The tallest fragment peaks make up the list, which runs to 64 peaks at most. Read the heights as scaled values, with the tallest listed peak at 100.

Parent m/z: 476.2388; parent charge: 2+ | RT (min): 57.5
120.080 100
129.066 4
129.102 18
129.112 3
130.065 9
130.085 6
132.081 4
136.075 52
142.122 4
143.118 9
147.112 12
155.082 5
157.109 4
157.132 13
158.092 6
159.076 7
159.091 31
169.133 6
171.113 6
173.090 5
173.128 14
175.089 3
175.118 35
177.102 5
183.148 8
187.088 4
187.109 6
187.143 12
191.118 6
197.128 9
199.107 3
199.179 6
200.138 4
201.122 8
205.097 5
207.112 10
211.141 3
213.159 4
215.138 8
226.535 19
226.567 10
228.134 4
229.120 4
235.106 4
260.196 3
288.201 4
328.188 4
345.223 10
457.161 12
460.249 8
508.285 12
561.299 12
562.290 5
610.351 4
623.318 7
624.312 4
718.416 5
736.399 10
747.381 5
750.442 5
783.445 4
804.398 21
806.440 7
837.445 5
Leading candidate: FGWTDVAR, firm, 99%
PTMs: none
Chemical formula: C44H62N12O12
Theoretical neutral mass: 950.4610 Da
Precursor error: +2.1 ppm
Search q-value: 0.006
Observed mass: 950.463 Da
Order not fixed by the main ion series: V6-A7
Explained peaks: 120.080 -> imm F, 129.112 -> imm R, 157.109 -> y1-H2O, 158.092 -> y1-NH3, 159.091 -> imm W, 175.118 -> y1, 177.102 -> a2, 187.088 -> b2-H2O, 205.097 -> b2, 345.223 -> y3, 460.249 -> y4, 561.299 -> y5, 747.381 -> y6, 804.398 -> y7

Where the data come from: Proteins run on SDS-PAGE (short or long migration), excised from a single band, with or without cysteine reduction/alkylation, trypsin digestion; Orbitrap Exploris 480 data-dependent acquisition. Conditions of this sample: material: tomb wall material. Enzyme: trypsin. The data come from Orbitrap Exploris 480.